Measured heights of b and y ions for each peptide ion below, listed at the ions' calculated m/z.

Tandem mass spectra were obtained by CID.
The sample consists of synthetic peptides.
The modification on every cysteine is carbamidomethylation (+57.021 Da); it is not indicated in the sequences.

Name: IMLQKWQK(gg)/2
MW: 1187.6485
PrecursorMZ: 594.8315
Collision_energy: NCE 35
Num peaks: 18
245.1318 350 b2
261.1557 430 y1
358.2159 120 b3
389.2143 90 y2
400.7280 10 b6(2+)
416.2272 30 y5(2+)
464.7573 120 b7(2+)
472.7693 999 y6(2+)
486.2745 130 b4
538.2895 509 y7(2+)
575.2936 280 y3
614.3694 80 b5
703.3886 490 y4
800.4487 160 b6
831.4471 410 y5
928.5073 569 b7
944.5312 749 y6
1075.5717 30 y7

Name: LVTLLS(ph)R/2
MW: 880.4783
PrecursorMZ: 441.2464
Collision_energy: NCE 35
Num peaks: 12
175.1190 30 y1
213.1598 360 b2
314.2074 80 b3
335.1702 40 y5(2+)
342.1173 60 y2
384.7044 30 y6(2+)
427.2915 90 b4
455.2014 60 y3
540.3755 50 b5
568.2855 90 y4
669.3331 999 y5
768.4016 20 y6

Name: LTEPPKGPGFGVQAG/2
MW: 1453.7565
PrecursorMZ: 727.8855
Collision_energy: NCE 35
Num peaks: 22
275.1350 30 y3
344.1816 20 b3
431.2249 10 y5
441.2344 10 b4
507.7720 10 y11(2+)
538.2871 20 b5
541.2875 40 b11(2+)
556.2984 999 y12(2+)
578.2933 70 y6
590.8217 100 b12(2+)
620.8196 120 y13(2+)
654.8510 440 b13(2+)
666.3821 30 b6
671.3435 100 y14(2+)
690.3695 420 b14(2+)
789.3890 40 y9
877.4778 20 b9
1014.5367 30 y11
1024.5463 60 b10
1081.5676 40 b11
1111.5895 150 y12
1180.6361 170 b12

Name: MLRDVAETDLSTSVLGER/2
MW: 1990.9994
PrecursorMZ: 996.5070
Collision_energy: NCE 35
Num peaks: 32
401.2329 40 b3
481.2693 10 y9(2+)
516.2599 150 b4
573.3355 20 y5
589.3066 20 y11(2+)
615.3283 20 b5
616.3030 20 b11(2+)
660.3675 30 y6
666.8268 10 b12(2+)
686.3654 40 b6
761.4152 30 y7
815.4080 130 b7
816.4191 60 b15(2+)
844.9298 30 b16(2+)
848.4472 60 y8
874.4447 30 y16(2+)
916.4557 30 b8
961.5313 979 y9
1031.4827 999 b9
1076.5582 70 y10
1144.5667 90 b10
1177.6060 270 y11
1231.5988 40 b11
1306.6486 130 y12
1332.6464 40 b12
1377.6857 120 y13
1476.7540 230 y14
1518.7468 50 b14
1591.7810 70 y15
1631.8309 50 b15
1688.8524 20 b16
1817.8949 70 b17

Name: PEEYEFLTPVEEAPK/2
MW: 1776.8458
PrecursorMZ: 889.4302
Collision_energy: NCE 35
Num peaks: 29
315.2027 20 y3
356.1452 120 b3
385.2082 20 y7(2+)
444.2453 50 y4
492.2740 20 y9(2+)
519.2086 110 b4
573.2878 70 y5
630.3295 90 y11(2+)
648.2512 190 b5
672.3563 50 y6
711.8612 60 y12(2+)
769.4091 789 y7
776.3825 60 y13(2+)
795.3196 320 b6
840.9038 180 y14(2+)
870.4567 999 y8
908.4036 240 b7
983.5408 390 y9
1009.4513 290 b8
1106.5040 40 b9
1130.6093 519 y10
1205.5725 30 b10
1259.6519 190 y11
1334.6151 30 b11
1422.7151 110 y12
1463.6577 50 b12
1534.6948 120 b13
1551.7577 90 y13
1631.7476 40 b14